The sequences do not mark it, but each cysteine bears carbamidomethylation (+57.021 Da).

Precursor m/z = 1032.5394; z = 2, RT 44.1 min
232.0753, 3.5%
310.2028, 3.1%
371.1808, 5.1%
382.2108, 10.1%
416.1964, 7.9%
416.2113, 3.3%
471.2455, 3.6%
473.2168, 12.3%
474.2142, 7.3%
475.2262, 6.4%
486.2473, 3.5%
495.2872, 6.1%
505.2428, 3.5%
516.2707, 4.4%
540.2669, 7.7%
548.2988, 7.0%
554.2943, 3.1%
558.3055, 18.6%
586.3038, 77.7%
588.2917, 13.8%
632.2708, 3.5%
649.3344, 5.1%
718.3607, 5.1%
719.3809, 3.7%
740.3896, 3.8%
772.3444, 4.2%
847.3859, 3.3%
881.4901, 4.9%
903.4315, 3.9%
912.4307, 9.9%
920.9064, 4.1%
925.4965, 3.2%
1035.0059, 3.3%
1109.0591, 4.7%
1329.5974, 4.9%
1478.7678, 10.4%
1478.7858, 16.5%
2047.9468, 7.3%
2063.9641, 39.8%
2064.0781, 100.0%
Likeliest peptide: CAALGIPAGTNIIYTSSVAGK (probable, 85%)
Molecular formula: C90H150N24O29S
Precursor error: -3.8 ppm
Backbone bonds with an ion: 7 of 20
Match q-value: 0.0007
From protein: TonB-dependent outer membrane receptor ChvT (chvT, A0A0H3CCA6)
Position in protein: 799-819
Observed mass: 2063.064 Da
Cleavage: one end was not made by the enzyme
Order taken from the database: C1-A2, P7-I12, I13-T15, S16-K21
Peak assignments: 232.0753 [b2], 416.1964 [b4], 473.2168 [b5], 548.2988 [y6], 554.2943 [int. PAGTNI], 558.3055 [a6], 586.3038 [b6], 881.4901 [y18++], 925.4965 [y9], 1478.7858 [y15], 2064.0781 [p]

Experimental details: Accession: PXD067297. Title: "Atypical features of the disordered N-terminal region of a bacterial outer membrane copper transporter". Sample source (organism): Caulobacter vibrioides NA1000. The sample: strain: NA1000; medium: PYE. Enzymatic digestion was performed using trypsin. Run on timsTOF Pro.